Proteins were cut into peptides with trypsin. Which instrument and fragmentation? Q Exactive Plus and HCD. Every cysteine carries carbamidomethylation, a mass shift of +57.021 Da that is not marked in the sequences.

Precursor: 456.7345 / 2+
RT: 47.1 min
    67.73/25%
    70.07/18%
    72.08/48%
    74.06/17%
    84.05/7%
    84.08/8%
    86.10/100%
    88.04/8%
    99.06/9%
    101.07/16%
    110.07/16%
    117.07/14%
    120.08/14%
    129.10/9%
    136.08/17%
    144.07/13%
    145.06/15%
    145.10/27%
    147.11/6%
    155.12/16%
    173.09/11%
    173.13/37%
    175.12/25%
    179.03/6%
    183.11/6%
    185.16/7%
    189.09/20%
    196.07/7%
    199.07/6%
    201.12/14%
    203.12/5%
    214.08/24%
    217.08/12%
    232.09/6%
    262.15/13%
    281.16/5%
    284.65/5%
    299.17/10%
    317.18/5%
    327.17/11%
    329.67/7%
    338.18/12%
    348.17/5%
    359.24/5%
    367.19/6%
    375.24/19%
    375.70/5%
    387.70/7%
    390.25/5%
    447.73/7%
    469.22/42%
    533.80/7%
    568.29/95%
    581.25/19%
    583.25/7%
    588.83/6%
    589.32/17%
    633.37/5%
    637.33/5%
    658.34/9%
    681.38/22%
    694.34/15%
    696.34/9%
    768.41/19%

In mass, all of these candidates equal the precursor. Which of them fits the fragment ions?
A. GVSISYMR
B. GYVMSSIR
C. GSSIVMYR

C, namely GSSIVMYR. How many b and y ions does each candidate match? 2 for A, 2 for B and 9 for C.

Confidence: 0.99
Assignments: imm. V at 72.08 | imm. L/I at 86.10 | a2 at 117.07 | imm. Y at 136.08 | b2 at 145.06 | internal SI-CO at 173.13 | y1 at 175.12 | internal SI-H2O at 183.11 | internal SI at 201.12 | b3-H2O at 214.08 | b3 at 232.09 | y4 2+ at 284.65 | b4-H2O at 327.17 | y2 at 338.18 | y6-H2O 2+ at 375.70 | p-H2O 2+ at 447.73 | y3 at 469.22 | y4 at 568.29 | y5 at 681.38 | y6 at 768.41